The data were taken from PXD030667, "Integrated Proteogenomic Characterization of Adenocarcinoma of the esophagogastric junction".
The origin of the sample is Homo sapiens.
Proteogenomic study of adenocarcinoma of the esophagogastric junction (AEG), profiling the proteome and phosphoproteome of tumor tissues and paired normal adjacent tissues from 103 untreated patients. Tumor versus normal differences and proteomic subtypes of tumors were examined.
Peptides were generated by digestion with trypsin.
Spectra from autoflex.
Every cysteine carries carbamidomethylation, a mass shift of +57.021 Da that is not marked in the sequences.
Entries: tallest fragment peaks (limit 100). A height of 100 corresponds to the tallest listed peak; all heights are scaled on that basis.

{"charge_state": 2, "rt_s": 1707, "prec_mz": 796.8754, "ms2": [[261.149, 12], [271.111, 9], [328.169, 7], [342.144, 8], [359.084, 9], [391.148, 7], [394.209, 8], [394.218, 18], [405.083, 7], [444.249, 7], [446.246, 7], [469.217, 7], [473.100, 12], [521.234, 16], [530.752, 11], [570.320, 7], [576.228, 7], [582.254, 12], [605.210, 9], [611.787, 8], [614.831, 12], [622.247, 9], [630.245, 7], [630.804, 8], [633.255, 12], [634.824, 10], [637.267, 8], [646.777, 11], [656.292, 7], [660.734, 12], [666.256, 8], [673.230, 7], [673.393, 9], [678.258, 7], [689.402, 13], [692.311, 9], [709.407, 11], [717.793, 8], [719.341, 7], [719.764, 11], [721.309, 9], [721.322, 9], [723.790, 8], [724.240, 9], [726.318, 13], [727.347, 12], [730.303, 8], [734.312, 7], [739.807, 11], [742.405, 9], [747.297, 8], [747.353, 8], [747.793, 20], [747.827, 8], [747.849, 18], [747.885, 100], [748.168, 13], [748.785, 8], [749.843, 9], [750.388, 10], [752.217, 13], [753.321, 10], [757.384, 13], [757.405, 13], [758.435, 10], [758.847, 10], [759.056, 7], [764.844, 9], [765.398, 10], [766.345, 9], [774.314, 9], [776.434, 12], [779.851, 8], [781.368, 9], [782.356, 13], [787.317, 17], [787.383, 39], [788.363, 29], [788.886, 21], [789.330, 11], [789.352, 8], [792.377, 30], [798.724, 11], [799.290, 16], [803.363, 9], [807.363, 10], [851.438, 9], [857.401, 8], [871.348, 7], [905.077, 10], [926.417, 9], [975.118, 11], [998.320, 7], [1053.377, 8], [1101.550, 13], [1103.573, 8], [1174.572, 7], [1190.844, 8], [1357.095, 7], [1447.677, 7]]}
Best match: RAPS(ph)PVVSPTEMNK (confidence 90%)
Monoisotopic mass: 1591.7429 Da | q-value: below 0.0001 | From protein: SH3 and multiple ankyrin repeat domains protein 2 (SHANK2, Q9UPX8) | Position in protein: 1706-1719 | Species: Homo sapiens
Ions assigned: 521.234: y4, 719.341: y6, 1101.550: y10, 787.383: b7, 789.352: y7-NH3, 394.218: b4-H3PO4, 689.402: b7-H3PO4, 776.434: b8-H3PO4, 857.401: b8-NH3, 1103.573: b11-H3PO4, 747.885: parent-H3PO4²⁺, 788.363: parent-NH3²⁺